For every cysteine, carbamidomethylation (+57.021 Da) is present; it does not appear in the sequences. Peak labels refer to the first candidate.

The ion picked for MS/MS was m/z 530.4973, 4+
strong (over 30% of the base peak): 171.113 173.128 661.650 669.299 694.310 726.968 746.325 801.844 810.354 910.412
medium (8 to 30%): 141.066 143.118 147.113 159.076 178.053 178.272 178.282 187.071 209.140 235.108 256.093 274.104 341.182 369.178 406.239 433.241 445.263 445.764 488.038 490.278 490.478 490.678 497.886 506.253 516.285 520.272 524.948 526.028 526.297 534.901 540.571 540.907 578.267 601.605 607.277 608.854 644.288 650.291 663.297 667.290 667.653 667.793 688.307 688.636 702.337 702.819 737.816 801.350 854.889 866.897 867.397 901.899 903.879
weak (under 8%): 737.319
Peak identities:
147.113,y1+ +K
433.241,y5+
520.272,y6+ +S
667.290,y12++
746.325,y14++ +SA
497.886,y14+++
810.354,y15++ +Q
540.571,y15+++
866.897,y16++ +L
578.267,y16+++
910.412,y17++ +S
607.277,y17+++
650.291,y18+++ +E
669.299,y19+++ +G
171.113,b2+ +LG
737.319,y14-H2O++
737.816,y14-NH3++
801.350,y15-H2O++
801.844,y15-NH3++
901.899,y17-NH3++
369.178,b4-H2O+
143.118,a2+
141.066,int. SA-H2O
159.076,int. SA
187.071,int. GE
256.093,int. GES-H2O
274.104,int. GES
540.907,y15+++ 13C
667.793,y12++ 13C
867.397,y16++ 13C
Sequences that fit:
#1 LGESLQSAERACCHSTGAGK (prob. 99%)
Modified residues: only the fixed ones
Formula: C83H139N29O32S2
Theoretical neutral mass: 2117.9582 Da
Precursor mass error: +0.9 ppm
Explained intensity: 52%
Bond coverage: 10 of 19
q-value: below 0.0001
Protein match: Kinesin-like protein KIF20A (KIF20A, O95235)
Taxon: Homo sapiens
Order taken from the database: S7-A8, E9-H14, T16-G19

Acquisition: Species listed for the study: Homo sapiens and Mus musculus. Conditions of this sample: genotype: JMJD5 wild type. The protein sample was treated with trypsin for digestion. Instrument: Orbitrap Fusion Lumos; fragmentation: HCD.